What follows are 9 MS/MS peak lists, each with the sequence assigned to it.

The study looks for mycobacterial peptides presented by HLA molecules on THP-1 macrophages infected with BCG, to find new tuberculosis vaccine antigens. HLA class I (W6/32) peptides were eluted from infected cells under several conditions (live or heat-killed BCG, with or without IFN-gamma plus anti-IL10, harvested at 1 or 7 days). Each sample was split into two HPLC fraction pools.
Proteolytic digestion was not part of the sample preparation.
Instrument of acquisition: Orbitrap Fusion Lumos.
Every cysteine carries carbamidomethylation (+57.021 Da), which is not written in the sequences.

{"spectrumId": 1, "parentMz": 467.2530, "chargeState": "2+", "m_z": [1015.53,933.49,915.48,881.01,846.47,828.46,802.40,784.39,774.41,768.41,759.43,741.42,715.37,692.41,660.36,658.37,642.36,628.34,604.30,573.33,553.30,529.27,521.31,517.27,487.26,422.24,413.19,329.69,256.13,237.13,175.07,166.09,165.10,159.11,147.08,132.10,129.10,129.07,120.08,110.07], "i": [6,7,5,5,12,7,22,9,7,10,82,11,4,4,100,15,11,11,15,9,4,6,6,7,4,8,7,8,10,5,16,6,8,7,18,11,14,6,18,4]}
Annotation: y1 = 132.10, y6 = 660.36, y7 = 759.43, y8 = 846.47, b2 = 175.07, b6 = 628.34, b7 = 715.37, b8 = 802.40, y6-18 = 642.36, y7-18 = 741.42, y8-18 = 828.46, b3-18 = 256.13, b8-18 = 784.39, a2 = 147.08, a8 = 774.41
Top candidate: SSVRPTSSL, probability 95% or SSVPRTSSL, probability 5%
Theoretical neutral mass: 932.4927 Da; Share of listed intensity explained: 63%; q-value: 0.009; Observed mass: 932.491 Da

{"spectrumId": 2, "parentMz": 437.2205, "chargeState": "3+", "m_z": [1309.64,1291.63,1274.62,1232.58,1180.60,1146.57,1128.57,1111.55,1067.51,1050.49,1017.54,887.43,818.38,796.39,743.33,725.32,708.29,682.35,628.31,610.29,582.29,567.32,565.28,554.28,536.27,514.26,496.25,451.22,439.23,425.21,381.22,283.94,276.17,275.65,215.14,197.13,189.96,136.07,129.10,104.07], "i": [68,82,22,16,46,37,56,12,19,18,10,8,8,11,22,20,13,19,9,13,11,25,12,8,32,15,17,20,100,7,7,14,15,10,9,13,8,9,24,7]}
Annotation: y3 = 439.23, y4 = 567.32, y5 = 682.35, y6 = 796.39, y8 = 1067.51, y9 = 1180.60, b4 = 514.26, b5 = 628.31, b6 = 743.33, b9 = 1128.57, y4-17(2+) = 275.65, y8-17 = 1050.49, y9-17(2+) = 582.29, b3-18 = 381.22, b4-18 = 496.25, b5-18 = 610.29, b6-18 = 725.32, b9-17 = 1111.55, a2 = 215.14, precursor = 1309.64, immonium Y = 136.07
Top candidate: ELRDNDKTRY, probability 99%
Theoretical neutral mass: 1308.6422 Da; Share of listed intensity explained: 59%; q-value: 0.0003; Observed mass: 1308.640 Da

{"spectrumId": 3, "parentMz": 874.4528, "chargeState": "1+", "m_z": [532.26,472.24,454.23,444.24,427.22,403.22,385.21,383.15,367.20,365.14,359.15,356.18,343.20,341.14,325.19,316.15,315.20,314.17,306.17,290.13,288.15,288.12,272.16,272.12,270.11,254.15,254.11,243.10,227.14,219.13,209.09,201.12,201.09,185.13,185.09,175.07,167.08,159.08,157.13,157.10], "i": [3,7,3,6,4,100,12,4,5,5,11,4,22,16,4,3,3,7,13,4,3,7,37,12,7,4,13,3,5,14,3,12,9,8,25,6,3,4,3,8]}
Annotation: y2 = 219.13, y3 = 306.17, y4 = 403.22, y5 = 532.26, b2 = 159.08, b3 = 272.16, b4 = 343.20, b5 = 472.24, y2-18 = 201.12, y3-18 = 288.15, y4-18 = 385.21, b4-18 = 325.19, b5-18 = 454.23, a4 = 315.20, a5 = 444.24, int PS-28 = 157.10, int AI-28 = 157.13, int PS-18 = 167.08, int SS = 175.07, int PS = 185.09, int AI = 185.13, int AE = 201.09, int PSS-18 = 254.11, int PSS = 272.12, int IAE = 314.17
Top candidate: SAIAEPSSL, probability 99%
Theoretical neutral mass: 873.4444 Da; Share of listed intensity explained: 80%; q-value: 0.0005; Observed mass: 873.446 Da

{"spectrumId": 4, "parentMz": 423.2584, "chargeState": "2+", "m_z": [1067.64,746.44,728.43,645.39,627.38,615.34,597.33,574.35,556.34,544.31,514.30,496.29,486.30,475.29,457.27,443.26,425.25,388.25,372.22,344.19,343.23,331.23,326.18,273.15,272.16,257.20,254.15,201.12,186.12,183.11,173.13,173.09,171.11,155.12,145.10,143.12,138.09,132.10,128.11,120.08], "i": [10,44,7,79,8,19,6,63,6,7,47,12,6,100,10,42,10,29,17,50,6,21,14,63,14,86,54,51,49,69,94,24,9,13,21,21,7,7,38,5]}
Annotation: y1 = 132.10, y3 = 331.23, y4 = 388.25, y5 = 475.29, y6 = 574.35, y7 = 645.39, y8 = 746.44, b2 = 201.12, b3 = 272.16, y5-18 = 457.27, y6-18 = 556.34, y7-18 = 627.38, y8-18 = 728.43, b2-18 = 183.11, b3-18 = 254.15, a2 = 173.13, int AV-28 = 143.12, int TA-28 = 145.10, int AV = 171.11, int TA = 173.09, int GK = 186.12, int SGK = 273.15, int SGKA = 344.19, int VSGK = 372.22
Top candidate: VTAVSGKAL, probability 99%
Theoretical neutral mass: 844.5018 Da; Share of listed intensity explained: 73%; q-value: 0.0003; Observed mass: 844.502 Da

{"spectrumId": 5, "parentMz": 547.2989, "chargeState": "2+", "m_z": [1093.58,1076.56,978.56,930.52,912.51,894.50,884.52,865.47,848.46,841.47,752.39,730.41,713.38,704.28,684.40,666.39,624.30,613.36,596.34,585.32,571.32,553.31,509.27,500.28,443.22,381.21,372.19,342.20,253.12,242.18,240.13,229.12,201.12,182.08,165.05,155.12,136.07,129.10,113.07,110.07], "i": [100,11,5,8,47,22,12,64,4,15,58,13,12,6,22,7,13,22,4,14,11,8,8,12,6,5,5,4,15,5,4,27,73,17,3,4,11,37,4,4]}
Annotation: y1 = 182.08, y2 = 253.12, y3 = 381.21, y4 = 509.27, y5 = 624.30, y6 = 752.39, y7 = 865.47, y8 = 978.56, b2 = 229.12, b3 = 342.20, b5 = 585.32, b6 = 713.38, b7 = 841.47, b8 = 912.51, b8-18 = 894.50, a2 = 201.12, a8 = 884.52, precursor = 1093.58, int IK = 242.18, int KDQ = 372.19, int DQKA = 443.22, int KDQK = 500.28, immonium Y = 136.07
Top candidate: DIIKDQKAY, probability 99%
Theoretical neutral mass: 1092.5815 Da; Share of listed intensity explained: 76%; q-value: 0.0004; Observed mass: 1092.583 Da

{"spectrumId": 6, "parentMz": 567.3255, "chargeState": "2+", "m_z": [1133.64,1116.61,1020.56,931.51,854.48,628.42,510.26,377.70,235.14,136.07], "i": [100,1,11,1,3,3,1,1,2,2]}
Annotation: y5 = 628.42, b7 = 931.51, y7-17 = 854.48, a2 = 235.14, precursor = 1133.64, immonium Y = 136.07
Top candidate: YVQDRIRAL, probability 90%
Theoretical neutral mass: 1132.6353 Da; Share of listed intensity explained: 89%; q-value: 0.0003; Observed mass: 1132.636 Da

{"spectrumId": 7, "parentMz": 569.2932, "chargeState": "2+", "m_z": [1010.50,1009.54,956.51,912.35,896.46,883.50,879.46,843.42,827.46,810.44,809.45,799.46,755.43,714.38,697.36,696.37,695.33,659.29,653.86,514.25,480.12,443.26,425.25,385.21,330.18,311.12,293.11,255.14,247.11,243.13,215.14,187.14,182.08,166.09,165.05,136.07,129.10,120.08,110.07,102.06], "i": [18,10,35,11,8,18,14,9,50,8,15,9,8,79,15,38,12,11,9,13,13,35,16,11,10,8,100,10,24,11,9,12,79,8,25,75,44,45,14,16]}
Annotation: y1 = 182.08, y2 = 311.12, y6 = 695.33, b3 = 330.18, b4 = 443.26, b7 = 714.38, b8 = 827.46, b9 = 956.51, y2-18 = 293.11, b4-18 = 425.25, b7-18 = 696.37, b8-18 = 809.45, b8-17 = 810.44, a8 = 799.46, int IE-28 = 215.14, int IE = 243.13, int LPSS = 385.21, int PSSIE = 514.25, immonium E = 102.06, immonium Y = 136.07
Top candidate: NSKLPSSIEY, probability 99%
Theoretical neutral mass: 1136.5714 Da; Share of listed intensity explained: 66%; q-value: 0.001; Observed mass: 1136.572 Da

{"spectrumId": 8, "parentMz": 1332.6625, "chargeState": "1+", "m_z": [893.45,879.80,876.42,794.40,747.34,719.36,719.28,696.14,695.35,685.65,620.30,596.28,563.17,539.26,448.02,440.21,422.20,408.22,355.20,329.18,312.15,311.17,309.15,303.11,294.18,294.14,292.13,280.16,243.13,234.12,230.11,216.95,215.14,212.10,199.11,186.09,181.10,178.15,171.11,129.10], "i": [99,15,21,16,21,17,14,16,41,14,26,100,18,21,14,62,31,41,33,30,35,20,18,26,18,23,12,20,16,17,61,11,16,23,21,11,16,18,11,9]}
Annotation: y2 = 294.18, y3 = 408.22, y4 = 539.26, y5 = 596.28, y6 = 695.35, y8 = 893.45, b3 = 312.15, b4 = 440.21, b8 = 794.40, y1-18 = 129.10, y8-17 = 876.42, b6-18 = 620.30, b7-18 = 719.36, int PT-28 = 171.11, int PT-18 = 181.10, int PT = 199.11, int TQ-18 = 212.10, int TQ = 230.11, int GMN = 303.11, int VTQ-18 = 311.17, int VTQ = 329.18, int PTVG = 355.20
Top candidate: (-17.03)-QVTQPTVGMNFK, probability 99%
Theoretical neutral mass: 1331.6544 Da; Share of listed intensity explained: 71%; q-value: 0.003; Observed mass: 1331.655 Da

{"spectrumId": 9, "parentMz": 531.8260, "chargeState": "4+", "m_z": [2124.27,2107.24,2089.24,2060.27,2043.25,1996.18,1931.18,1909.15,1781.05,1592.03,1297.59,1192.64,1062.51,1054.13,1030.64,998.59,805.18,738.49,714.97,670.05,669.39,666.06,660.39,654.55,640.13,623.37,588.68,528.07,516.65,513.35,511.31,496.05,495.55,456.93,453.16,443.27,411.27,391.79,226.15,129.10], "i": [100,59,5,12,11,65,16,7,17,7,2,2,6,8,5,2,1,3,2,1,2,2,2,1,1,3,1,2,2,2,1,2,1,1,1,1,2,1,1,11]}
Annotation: y4 = 513.35, y6 = 738.49, y7(2+) = 443.27, y14 = 1781.05, y15 = 1909.15, y16 = 1996.18, y16(2+) = 998.59, y16(3+) = 666.06, y1-18 = 129.10, y7-64(2+) = 411.27, precursor = 2124.27
Top candidate: KSKPERKEKKM(+15.99)PKPRLK, probability 90%
Theoretical neutral mass: 2123.2725 Da; Share of listed intensity explained: 57%; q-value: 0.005; Observed mass: 2123.275 Da